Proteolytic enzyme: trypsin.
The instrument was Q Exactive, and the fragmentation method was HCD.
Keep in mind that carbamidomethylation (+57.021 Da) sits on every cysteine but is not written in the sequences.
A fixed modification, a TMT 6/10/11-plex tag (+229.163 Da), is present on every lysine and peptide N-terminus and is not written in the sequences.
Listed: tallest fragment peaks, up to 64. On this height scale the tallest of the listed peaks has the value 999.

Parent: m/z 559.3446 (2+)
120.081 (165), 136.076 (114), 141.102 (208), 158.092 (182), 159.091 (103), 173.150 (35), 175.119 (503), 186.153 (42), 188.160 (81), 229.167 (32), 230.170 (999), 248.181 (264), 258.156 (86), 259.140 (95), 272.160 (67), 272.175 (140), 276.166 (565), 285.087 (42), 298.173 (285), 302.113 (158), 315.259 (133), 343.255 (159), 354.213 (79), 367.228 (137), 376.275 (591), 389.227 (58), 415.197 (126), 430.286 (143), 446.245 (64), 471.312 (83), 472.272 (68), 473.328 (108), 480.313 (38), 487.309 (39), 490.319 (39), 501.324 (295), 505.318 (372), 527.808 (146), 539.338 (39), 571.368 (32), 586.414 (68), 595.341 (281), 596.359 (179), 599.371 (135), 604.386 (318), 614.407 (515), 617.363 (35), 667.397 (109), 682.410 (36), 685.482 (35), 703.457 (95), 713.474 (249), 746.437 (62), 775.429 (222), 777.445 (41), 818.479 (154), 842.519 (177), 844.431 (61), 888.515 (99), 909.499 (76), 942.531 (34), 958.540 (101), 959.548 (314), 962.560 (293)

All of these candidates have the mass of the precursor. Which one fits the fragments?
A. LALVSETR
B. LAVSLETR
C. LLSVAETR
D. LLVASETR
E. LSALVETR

(E)

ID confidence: confident, 99%
Identified fragments:
- 230.170: intact tag
- 276.166: y2
- 614.407: b4
- 175.119: y1
- 501.324: b3
- 713.474: b5
- 775.429: y7
- 158.092: y1-NH3
- 842.519: b6
- 343.255: b1
- 430.286: b2
- 315.259: a1
- 473.328: a3
- 259.140: y2-NH3
- 258.156: y2-H2O
- 586.414: a4
- 272.160: int. SAL
- 685.482: a5
- 617.363: y5